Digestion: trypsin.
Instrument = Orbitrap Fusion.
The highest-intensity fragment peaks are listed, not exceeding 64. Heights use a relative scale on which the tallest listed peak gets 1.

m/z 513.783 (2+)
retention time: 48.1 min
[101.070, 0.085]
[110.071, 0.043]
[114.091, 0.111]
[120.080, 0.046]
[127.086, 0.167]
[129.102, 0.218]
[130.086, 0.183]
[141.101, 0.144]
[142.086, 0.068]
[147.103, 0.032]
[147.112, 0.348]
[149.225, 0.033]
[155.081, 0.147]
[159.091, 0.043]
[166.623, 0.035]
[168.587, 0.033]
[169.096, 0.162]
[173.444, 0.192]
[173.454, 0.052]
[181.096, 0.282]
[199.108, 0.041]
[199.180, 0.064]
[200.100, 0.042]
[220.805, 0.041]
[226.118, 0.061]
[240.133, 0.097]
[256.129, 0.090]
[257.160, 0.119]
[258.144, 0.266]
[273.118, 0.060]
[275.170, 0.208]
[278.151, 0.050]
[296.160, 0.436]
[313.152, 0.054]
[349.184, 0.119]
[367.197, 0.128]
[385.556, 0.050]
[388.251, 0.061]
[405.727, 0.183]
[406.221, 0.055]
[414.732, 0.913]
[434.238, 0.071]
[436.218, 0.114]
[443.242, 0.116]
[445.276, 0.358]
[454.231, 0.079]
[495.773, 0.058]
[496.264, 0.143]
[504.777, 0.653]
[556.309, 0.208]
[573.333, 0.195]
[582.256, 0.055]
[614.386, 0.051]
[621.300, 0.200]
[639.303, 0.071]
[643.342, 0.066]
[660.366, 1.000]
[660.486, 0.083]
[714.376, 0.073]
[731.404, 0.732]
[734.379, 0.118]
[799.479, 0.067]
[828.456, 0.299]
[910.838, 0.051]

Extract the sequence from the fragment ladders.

From precursor m/z 513.783 and charge 2+, the neutral mass comes to 1025.551 Da.

y ions, from the C-terminus, starting at water plus a proton (19.018):
y1 147.112: +128.094 = K
y2 275.170: +128.058 = Q
y3 388.251: +113.081 = L/I
y4 445.276: +57.025 = G
y5 573.333: +128.057 = Q
y6 660.366: +87.033 = S
y7 731.404: +71.038 = A
y8 828.456: +97.052 = P
Difference between MH+ and the last y ion: 198.10 = possibly P + T (order not shown)

Series: b; read from: N-terminus; start: a proton (1.007):
b1 142.086: +141.079 = L/I with the terminal +27.99
b2 199.108: +57.022 = G
b3 296.160: +97.052 = P
b4 367.197: +71.037 = A
b5 454.231: +87.034 = S
b7 639.303: +185.072 = possibly A + N, or G + Q (order not shown)
Subtract the last b ion from the whole peptide (MH+, less water): 369.25 = a gap (residues unknown)

So the match is [+27.9949]-IGPASQGLQK, and its mass works out to 1025.551 Da. The steps do not tell L from I, so the letters chosen there are not shown by the ladders.

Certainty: 0.90
Ion assignments:
101.070: imm Q
114.091: a1
127.086: int GP-CO
129.102: y1-H2O
130.086: y1-NH3
141.101: int PA-CO
142.086: b1
147.112: y1
155.081: int GP
169.096: int PA
181.096: b2-H2O
199.108: b2
226.118: int GPA
256.129: int PAS
257.160: y2-H2O
258.144: y2-NH3
273.118: int SQG
275.170: y2
278.151: b3-H2O
296.160: b3
313.152: int GPAS
349.184: b4-H2O
367.197: b4
388.251: y3
405.727: y8-H2O++
406.221: y8-NH3++
414.732: y8++
434.238: y9-H2O++
436.218: b5-H2O
443.242: y9++
445.276: y4
454.231: b5
504.777: parent-H2O++
556.309: y5-NH3
573.333: y5
621.300: b7-H2O
639.303: b7
643.342: y6-NH3
660.366: y6
714.376: y7-NH3
731.404: y7
734.379: b8-H2O
828.456: y8